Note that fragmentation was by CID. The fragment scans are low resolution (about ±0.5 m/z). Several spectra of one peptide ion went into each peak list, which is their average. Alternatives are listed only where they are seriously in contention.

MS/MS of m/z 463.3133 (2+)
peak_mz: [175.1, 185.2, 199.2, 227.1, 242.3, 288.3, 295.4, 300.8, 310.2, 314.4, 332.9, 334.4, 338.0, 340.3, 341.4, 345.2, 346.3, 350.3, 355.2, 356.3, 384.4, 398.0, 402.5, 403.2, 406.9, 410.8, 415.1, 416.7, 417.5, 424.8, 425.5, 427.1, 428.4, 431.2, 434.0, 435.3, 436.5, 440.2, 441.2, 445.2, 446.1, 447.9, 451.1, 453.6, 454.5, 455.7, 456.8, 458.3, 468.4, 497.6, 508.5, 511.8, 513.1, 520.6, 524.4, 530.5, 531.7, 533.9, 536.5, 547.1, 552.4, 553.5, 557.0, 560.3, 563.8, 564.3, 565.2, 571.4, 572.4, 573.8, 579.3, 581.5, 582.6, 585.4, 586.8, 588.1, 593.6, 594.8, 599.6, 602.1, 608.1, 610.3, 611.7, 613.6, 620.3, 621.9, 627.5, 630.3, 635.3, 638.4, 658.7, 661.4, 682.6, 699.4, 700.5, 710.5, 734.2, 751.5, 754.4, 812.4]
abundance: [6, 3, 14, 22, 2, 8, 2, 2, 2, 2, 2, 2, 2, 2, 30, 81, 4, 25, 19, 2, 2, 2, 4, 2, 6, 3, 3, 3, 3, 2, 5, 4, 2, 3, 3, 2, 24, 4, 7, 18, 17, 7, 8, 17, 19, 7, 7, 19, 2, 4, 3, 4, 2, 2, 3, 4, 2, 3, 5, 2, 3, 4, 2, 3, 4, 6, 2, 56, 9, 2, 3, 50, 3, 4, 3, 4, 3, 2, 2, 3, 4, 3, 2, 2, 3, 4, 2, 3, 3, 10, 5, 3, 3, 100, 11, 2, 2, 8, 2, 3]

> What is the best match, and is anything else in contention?
1. LLQILGIR: 99%

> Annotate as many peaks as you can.
699.4 y6; 345.2 y3; 571.4 y5; 581.5 b5; 350.3 y6++; 227.1 b2; 355.2 b3; 458.3 y4; 454.5 p-H2O++; 199.2 a2; 700.5 y6 isotope; 638.4 b6; 572.4 y5 isotope; 288.3 y2; 751.5 b7; 175.1 y1; 582.6 b5 isotope; 356.3 b3 isotope